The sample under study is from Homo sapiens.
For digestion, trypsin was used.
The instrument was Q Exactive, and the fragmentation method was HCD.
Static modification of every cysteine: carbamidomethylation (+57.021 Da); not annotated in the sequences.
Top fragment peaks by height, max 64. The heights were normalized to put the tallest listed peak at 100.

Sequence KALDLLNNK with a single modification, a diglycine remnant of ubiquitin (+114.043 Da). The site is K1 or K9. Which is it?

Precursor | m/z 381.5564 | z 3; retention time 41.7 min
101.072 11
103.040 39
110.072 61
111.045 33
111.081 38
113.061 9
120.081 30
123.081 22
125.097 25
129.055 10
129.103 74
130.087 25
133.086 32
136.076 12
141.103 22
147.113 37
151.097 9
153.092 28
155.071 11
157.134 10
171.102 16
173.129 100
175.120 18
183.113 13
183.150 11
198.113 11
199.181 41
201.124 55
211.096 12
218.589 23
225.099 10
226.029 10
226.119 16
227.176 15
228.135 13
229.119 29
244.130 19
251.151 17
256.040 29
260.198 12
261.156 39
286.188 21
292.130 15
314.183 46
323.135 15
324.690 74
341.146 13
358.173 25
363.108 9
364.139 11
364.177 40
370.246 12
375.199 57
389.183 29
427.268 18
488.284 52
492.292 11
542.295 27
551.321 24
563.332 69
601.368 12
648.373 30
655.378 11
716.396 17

Fits K1, not K9: y1 at 147.113, b2 at 314.183 and y4 at 488.284. With the modification at K1, the peptide reads K[GG]ALDLLNNK.

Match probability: 0.99
Ion assignments:
  129.103 y1-H2O
  130.087 y1-NH3
  147.113 y1
  244.130 y2-NH3
  261.156 y2
  286.188 a2
  314.183 b2
  358.173 y3-NH3
  375.199 y3
  427.268 b3
  488.284 y4
  542.295 b4
  601.368 y5
  655.378 b5
  716.396 y6